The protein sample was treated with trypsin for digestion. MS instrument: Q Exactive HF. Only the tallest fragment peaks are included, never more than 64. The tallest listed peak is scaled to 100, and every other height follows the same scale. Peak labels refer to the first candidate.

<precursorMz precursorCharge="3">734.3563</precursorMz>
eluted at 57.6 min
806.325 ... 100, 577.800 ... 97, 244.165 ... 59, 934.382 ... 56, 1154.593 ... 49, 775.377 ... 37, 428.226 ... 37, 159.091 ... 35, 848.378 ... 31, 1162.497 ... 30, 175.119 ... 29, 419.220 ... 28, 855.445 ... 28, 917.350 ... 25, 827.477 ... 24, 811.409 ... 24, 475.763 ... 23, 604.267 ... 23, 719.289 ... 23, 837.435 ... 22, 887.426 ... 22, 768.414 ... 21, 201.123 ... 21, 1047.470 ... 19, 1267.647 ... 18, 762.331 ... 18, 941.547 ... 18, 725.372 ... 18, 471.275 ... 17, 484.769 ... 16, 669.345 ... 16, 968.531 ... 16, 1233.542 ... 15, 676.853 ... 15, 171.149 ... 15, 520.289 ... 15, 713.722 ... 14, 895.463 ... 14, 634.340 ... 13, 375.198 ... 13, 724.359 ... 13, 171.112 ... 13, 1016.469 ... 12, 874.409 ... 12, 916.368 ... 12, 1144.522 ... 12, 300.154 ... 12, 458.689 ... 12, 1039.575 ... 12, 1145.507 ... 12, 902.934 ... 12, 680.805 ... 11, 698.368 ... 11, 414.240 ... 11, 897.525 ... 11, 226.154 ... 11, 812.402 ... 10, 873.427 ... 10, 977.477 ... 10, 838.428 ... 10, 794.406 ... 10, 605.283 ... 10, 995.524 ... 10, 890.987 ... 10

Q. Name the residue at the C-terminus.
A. It is arginine (R).

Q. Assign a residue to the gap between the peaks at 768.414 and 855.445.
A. The gap is 87.031, which matches serine (S), residue mass 87.032.

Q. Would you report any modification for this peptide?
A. Negative.

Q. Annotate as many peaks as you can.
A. 806.33 y7; 577.80 b10^2; 934.38 y8; 1154.59 b10; 428.23 b7^2; 1162.50 y10; 175.12 y1; 419.22 b7-H2O^2; 855.45 b7; 917.35 y8-NH3; 475.76 b8-H2O^2; 604.27 y5; 719.29 y6; 837.44 b7-H2O; 768.41 b6; 201.12 internal SL; 1047.47 y9; 484.77 b8^2; 669.35 b5; 968.53 b8; 1233.54 y11; 520.29 b9^2; 634.34 b11^2; 375.20 y3; 916.37 y8-H2O; 300.15 internal LAD; 458.69 y8-H2O^2; 1039.58 b9; 698.37 b12^2; 838.43 b7-NH3

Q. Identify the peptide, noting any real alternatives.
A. HRVFEVSLADLQSDNDAER
How sure: confident
Next best: n/a

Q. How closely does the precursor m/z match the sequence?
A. Computed m/z 734.3576, giving -1.7 ppm error.

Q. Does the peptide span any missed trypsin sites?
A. 1 missed: after R2.

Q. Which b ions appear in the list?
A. b5, b6, b7, b8, b9, b10, b11 and b12.

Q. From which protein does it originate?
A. Small ribosomal subunit protein eS1 (100115751, A0A7M7LJ09), residues 64 to 82.